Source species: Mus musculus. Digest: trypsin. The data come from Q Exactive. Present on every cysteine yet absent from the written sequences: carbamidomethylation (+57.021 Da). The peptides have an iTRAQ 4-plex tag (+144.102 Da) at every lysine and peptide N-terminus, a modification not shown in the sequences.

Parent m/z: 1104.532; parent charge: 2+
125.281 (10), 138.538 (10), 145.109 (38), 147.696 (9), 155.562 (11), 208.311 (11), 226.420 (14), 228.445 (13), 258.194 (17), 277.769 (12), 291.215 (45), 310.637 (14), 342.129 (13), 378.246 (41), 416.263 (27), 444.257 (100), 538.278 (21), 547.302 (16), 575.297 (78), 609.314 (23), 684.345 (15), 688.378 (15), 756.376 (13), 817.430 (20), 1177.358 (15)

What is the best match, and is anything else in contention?
LGEMIETAYGENFACSK
Match confidence: 0.99
Runners-up: nothing close

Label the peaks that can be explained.
tag ion at 145.109; b1 at 258.194; y1 at 291.215; y2 at 378.246; a3 at 416.263; b3 at 444.257; y3 at 538.278; a4 at 547.302; b4 at 575.297; y4 at 609.314; b5 at 688.378; y5 at 756.376; b6 at 817.430

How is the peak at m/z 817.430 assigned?
Ion: b6. m/z: 817.430. Corresponds to the first 6 residues (LGEMIE), charge 1+.